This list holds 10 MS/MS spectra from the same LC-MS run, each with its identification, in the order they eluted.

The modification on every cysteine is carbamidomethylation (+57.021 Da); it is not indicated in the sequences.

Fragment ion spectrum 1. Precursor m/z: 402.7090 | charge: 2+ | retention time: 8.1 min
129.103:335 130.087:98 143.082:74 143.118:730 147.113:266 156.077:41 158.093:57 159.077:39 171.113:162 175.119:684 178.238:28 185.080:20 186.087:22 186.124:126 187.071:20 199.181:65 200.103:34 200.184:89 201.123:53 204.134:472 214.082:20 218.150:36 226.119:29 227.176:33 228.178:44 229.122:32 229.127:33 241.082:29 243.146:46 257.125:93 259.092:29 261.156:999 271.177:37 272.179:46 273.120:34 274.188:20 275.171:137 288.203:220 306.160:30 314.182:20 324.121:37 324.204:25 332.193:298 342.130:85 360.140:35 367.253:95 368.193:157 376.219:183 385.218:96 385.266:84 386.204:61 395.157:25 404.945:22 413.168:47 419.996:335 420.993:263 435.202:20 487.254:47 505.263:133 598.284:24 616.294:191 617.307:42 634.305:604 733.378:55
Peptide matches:
1. AVEETAGK (99%)
Modified residues: none; Formula: C33H57N9O14; Precursor mass error: +1.2 ppm; Bonds covered: 7 of 7
Peak assignments: [(129.103, "y1-H2O"), (130.087, "y1-NH3"), (143.118, "a2"), (147.113, "y1"), (171.113, "b2"), (186.124, "y2-H2O"), (204.134, "y2"), (275.171, "y3"), (342.130, "internal EET-H2O"), (360.140, "internal EET"), (376.219, "y4"), (487.254, "y5-H2O"), (505.263, "y5"), (616.294, "y6-H2O"), (634.305, "y6"), (733.378, "y7")]

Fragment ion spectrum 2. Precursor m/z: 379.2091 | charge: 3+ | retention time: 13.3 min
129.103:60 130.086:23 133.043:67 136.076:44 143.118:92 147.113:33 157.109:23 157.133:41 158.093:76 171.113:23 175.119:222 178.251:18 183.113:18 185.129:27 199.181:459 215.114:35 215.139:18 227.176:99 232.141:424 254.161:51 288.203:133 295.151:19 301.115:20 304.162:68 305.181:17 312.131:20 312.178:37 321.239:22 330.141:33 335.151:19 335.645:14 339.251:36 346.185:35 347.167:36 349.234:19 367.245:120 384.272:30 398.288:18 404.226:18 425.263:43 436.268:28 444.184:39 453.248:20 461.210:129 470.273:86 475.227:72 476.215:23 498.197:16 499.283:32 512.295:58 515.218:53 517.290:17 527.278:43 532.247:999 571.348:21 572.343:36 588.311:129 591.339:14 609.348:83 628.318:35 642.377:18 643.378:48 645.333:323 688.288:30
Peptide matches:
1. RPICPSLHR (99%)
Modified residues: only the fixed ones; Formula: C48H82N18O12S; Precursor mass error: -2.3 ppm; Bonds covered: 7 of 8
Peak assignments: [(133.043, "immonium C(cam)"), (157.109, "y1-H2O"), (158.093, "y1-NH3"), (175.119, "y1"), (254.161, "b2"), (295.151, "y2-NH3"), (305.181, "y5++"), (312.178, "y2"), (339.251, "a3"), (349.234, "b3-H2O"), (367.245, "b3"), (425.263, "y3"), (499.283, "a4"), (512.295, "y4"), (527.278, "b4"), (591.339, "y5-H2O"), (609.348, "y5")]
Looks chimeric with: LLANDGR (2+), giving b2 227.176, y2 232.141, y3 347.167, y4 461.210, y5 532.247, y6 645.333

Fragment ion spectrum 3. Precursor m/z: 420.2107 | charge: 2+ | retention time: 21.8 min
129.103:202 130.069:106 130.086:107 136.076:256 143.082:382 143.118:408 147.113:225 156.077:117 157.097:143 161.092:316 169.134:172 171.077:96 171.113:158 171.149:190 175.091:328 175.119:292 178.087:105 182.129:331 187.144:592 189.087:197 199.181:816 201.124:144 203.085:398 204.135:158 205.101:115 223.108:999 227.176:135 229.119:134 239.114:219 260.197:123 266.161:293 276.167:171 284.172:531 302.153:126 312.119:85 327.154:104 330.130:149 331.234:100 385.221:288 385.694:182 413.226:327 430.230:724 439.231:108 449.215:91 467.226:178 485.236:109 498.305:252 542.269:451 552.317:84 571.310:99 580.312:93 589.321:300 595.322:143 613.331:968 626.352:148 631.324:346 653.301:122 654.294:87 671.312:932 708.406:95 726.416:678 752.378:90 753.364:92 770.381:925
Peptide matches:
1. SYEEALK (90%)
Modified residues: none; Formula: C37H58N8O14; Precursor mass error: -0.5 ppm; Bonds covered: 5 of 6
Peak assignments: [(129.103, "y1-H2O"), (130.086, "y1-NH3"), (136.076, "immonium Y"), (147.113, "y1"), (223.108, "a2"), (260.197, "y2"), (331.234, "y3"), (571.310, "y5-H2O"), (589.321, "y5"), (752.378, "y6")]
Looks chimeric with: STMAVVEEHTR (3+), giving y1 175.119, b2 189.087, y2 276.167, y3 413.226, y4 542.269, y5 671.312, y6 770.381

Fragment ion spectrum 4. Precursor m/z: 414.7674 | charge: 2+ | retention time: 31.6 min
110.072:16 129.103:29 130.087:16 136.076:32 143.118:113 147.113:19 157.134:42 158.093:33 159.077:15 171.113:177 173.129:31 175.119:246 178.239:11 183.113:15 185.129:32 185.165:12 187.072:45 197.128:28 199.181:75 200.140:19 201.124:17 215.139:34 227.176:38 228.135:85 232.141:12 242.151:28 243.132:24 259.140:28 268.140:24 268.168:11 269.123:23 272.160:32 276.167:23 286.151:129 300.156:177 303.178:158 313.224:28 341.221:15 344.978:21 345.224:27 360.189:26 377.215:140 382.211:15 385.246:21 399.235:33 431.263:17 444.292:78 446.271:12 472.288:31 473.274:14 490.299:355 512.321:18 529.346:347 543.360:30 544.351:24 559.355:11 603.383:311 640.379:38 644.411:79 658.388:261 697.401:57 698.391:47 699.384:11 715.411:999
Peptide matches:
1. IATVVIGR (90%)
Modified residues: none; Formula: C37H69N11O10; Precursor mass error: -3.2 ppm; Bonds covered: 6 of 7
Peak assignments: [(157.134, "a2"), (158.093, "y1-NH3"), (175.119, "y1"), (185.129, "b2"), (232.141, "y2"), (268.168, "b3-H2O"), (345.224, "y3"), (385.246, "b4"), (444.292, "y4"), (543.360, "y5"), (644.411, "y6")]

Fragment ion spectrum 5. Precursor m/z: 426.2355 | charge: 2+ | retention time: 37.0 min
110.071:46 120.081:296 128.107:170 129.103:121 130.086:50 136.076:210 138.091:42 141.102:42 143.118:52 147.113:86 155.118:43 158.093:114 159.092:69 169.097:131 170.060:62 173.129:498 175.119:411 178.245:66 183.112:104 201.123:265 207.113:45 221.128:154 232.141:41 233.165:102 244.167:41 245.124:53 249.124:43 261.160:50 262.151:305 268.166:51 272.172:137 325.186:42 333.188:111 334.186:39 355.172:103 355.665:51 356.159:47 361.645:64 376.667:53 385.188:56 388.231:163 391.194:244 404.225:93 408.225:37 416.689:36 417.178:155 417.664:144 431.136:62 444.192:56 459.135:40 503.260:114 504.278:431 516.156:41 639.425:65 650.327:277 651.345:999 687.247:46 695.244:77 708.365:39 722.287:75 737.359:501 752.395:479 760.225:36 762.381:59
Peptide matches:
1. VTFLESR (99%)
Modified residues: none; Formula: C38H62N10O12; Precursor mass error: +1.9 ppm; Bonds covered: 6 of 6
Peak assignments: [(120.081, "immonium F"), (158.093, "y1-NH3"), (173.129, "a2"), (175.119, "y1"), (183.112, "b2-H2O"), (201.123, "b2"), (221.128, "internal TF-CO"), (233.165, "internal FL-CO"), (245.124, "y2-NH3"), (249.124, "internal TF"), (261.160, "internal FL"), (262.151, "y2"), (391.194, "y3"), (504.278, "y4"), (651.345, "y5"), (752.395, "y6")]

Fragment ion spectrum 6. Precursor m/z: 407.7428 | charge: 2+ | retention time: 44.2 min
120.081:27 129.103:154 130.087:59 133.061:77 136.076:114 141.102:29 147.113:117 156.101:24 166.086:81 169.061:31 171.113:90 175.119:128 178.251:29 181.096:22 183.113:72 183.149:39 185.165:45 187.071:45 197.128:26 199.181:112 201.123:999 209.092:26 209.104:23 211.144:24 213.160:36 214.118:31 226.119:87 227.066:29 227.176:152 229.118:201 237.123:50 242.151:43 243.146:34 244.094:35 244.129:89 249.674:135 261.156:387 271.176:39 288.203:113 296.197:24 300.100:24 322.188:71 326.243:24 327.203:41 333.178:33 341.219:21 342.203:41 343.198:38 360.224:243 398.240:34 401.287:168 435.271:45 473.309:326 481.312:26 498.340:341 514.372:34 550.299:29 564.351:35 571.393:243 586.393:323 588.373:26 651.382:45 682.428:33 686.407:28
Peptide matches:
1. DQGLLLR (90%)
Modified residues: none; Formula: C35H63N11O11; Precursor mass error: +0.2 ppm; Bonds covered: 5 of 6
Peak assignments: [(175.119, "y1"), (227.066, "b2-NH3"), (244.094, "b2"), (271.176, "y2-NH3"), (288.203, "y2"), (401.287, "y3"), (514.372, "y4"), (571.393, "y5"), (682.428, "y6-NH3")]
Looks chimeric with: DLILVNK (2+), giving y1 147.113, b2 229.118, y2 261.156, b3 342.203, y3 360.224, y4 473.309, y5 586.393

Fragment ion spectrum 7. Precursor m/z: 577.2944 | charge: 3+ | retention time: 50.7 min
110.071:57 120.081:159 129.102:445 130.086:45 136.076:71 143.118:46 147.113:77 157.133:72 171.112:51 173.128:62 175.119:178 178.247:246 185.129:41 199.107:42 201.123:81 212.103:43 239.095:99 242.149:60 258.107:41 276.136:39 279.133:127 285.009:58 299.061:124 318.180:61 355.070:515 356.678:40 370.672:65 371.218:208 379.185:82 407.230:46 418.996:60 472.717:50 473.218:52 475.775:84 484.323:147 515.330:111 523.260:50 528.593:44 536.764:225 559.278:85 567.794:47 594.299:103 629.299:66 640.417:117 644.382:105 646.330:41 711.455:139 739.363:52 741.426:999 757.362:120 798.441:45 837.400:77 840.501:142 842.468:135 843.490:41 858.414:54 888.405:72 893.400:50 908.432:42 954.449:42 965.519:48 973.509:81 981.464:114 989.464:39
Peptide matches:
1. KHDTFQMTPENLIR (99%)
Modified residues: none; Formula: C75H120N22O23S; Precursor mass error: -0.2 ppm; Bonds covered: 7 of 13
Peak assignments: [(110.071, "immonium H"), (120.081, "immonium F"), (175.119, "y1"), (370.672, "b6-NH3++"), (371.218, "y6++"), (379.185, "b6++"), (515.330, "y4"), (629.299, "b5"), (644.382, "y5"), (739.363, "b6-H2O"), (741.426, "y6"), (757.362, "b6"), (842.468, "y7"), (888.405, "b7"), (973.509, "y8"), (989.464, "b8")]

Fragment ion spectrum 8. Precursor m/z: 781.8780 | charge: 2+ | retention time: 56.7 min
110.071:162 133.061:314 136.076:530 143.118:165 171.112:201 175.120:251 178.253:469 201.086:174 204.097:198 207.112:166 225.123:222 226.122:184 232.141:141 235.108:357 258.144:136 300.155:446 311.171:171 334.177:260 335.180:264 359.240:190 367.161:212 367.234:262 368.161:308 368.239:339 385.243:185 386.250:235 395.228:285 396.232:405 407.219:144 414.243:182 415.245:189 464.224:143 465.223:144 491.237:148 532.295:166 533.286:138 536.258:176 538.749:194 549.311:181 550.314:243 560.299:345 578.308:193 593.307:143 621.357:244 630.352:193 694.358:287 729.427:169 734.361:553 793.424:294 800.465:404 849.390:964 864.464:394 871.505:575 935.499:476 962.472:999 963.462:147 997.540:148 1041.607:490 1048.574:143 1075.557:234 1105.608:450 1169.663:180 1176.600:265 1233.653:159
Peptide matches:
1. AEGETIIDGSVAGMGR (99%)
Modified residues: none; Formula: C63H107N19O25S; Precursor mass error: +0.5 ppm; Bonds covered: 9 of 15
Peak assignments: [(175.120, "y1"), (201.086, "b2"), (232.141, "y2"), (258.144, "internal SVA"), (491.237, "y5"), (734.361, "y8"), (849.390, "y9"), (962.472, "y10"), (1075.557, "y11"), (1176.600, "y12")]

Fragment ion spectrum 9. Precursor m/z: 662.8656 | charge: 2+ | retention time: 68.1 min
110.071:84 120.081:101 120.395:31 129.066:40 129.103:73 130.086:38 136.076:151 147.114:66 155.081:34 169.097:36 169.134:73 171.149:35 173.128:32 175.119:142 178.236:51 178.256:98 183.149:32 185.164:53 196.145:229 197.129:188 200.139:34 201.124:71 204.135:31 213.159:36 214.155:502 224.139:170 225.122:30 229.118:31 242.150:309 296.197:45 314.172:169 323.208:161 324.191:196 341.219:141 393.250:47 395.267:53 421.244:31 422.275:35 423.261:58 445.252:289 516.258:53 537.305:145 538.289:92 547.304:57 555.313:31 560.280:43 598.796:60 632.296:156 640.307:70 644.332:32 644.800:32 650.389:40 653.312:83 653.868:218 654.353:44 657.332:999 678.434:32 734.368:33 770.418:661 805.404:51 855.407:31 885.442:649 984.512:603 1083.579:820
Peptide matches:
1. QIVVDIPDVNGR (99%)
Modified residues: none; Formula: C57H97N17O19; Precursor mass error: +1.5 ppm; Bonds covered: 8 of 11
Peak assignments: [(175.119, "y1"), (185.164, "internal IV-CO"), (201.124, "internal DI-CO"), (213.159, "internal IV"), (214.155, "a2"), (224.139, "b2-H2O"), (225.122, "b2-NH3"), (229.118, "internal DI"), (242.150, "b2"), (314.172, "internal VVD"), (323.208, "b3-H2O"), (324.191, "b3-NH3"), (341.219, "b3"), (422.275, "b4-H2O"), (423.261, "b4-NH3"), (445.252, "y4"), (537.305, "b5-H2O"), (538.289, "b5-NH3"), (555.313, "b5"), (560.280, "y5"), (640.307, "y6-NH3"), (650.389, "b6-H2O"), (654.353, "prec-NH3++"), (657.332, "y6"), (770.418, "y7"), (885.442, "y8"), (984.512, "y9"), (1083.579, "y10")]

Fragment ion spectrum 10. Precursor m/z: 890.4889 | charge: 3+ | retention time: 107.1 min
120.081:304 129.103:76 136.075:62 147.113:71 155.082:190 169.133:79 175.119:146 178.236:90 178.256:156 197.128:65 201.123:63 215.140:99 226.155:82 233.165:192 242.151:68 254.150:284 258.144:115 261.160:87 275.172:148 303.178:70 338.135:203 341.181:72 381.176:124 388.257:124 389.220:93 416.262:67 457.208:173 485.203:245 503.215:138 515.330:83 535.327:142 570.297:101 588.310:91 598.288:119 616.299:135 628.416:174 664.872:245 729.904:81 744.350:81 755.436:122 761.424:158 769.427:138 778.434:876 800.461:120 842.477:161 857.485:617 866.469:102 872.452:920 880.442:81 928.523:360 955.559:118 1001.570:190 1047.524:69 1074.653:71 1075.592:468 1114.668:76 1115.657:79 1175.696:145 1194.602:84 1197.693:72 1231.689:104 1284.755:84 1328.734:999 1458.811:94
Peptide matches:
1. GTISVDPVTLATSVPGVFAGGDIVLGAR (90%)
Modified residues: none; Formula: C119H197N31O38; Precursor mass error: +0.5 ppm; Bonds covered: 11 of 27
Peak assignments: [(120.081, "immonium F"), (175.119, "y1"), (242.151, "internal LGA"), (254.150, "b3-H2O"), (303.178, "y3"), (341.181, "b4-H2O"), (416.262, "y4"), (515.330, "y5"), (628.416, "y6"), (664.872, "y14++"), (800.461, "y8"), (857.485, "y9"), (928.523, "y10"), (1075.592, "y11"), (1231.689, "y13"), (1328.734, "y14")]

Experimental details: Organism: Moorella thermoacetica ATCC 39073. Proteomics of the Moorella thermoacetica-CdS photosynthetic biohybrid system, aiming to clarify electron transport, CO2 fixation and energy production. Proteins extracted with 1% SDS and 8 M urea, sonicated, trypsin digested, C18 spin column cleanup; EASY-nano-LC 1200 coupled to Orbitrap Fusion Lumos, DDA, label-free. Sample conditions: strain: ATCC 39073. Protein cleavage by trypsin. Instrument used: Orbitrap Fusion Lumos. Fragmentation used: HCD.